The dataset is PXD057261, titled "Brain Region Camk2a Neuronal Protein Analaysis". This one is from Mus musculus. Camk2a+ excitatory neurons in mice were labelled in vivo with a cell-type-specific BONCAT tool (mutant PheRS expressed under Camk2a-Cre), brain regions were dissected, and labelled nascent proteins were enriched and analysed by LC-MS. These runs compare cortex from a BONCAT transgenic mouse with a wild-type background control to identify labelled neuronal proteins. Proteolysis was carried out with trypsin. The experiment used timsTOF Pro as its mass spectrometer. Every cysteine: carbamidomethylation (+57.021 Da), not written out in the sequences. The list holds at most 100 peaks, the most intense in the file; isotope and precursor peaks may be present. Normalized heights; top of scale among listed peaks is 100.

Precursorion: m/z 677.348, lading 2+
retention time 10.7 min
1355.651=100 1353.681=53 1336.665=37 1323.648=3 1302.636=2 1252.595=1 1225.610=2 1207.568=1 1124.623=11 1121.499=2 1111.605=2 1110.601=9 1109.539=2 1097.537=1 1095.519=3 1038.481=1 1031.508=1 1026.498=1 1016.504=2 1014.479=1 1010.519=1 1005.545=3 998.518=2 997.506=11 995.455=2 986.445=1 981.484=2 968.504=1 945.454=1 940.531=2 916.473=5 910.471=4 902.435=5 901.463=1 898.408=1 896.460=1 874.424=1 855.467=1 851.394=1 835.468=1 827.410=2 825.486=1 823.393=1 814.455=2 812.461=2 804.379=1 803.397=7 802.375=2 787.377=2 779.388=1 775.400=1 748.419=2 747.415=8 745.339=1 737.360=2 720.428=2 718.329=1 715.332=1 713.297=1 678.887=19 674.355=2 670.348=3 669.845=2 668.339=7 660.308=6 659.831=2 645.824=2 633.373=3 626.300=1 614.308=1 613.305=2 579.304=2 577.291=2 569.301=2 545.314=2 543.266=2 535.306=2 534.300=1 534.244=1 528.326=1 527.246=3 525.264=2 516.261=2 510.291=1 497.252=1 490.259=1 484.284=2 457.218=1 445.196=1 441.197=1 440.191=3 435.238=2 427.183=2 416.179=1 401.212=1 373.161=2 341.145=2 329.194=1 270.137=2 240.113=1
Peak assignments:
mz,ion
435.238,y3
534.300,y4
633.373,y5
747.415,y6
910.471,y7
997.506,y8
1110.601,y9
1225.610,y10
613.305,y10^2+
1207.568,b10
490.259,y8-H2O^2+
427.183,b4-NH3
802.375,b7-H2O
902.435,b8-NH3
668.339,prec-H2O^2+
1353.681,prec
748.419,y6 iso1
998.518,y8 iso1
1111.605,y9 iso1
Suggested sequence: QDISYNVVCKK
Certainty: high, 99%
Modified residues: only the fixed ones; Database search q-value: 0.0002; From protein: Ephrin type-A receptor 4 (Epha4, Q03137); Position in protein: 358-368; Organism: Mus musculus; Stretches of unproven order: C9-K10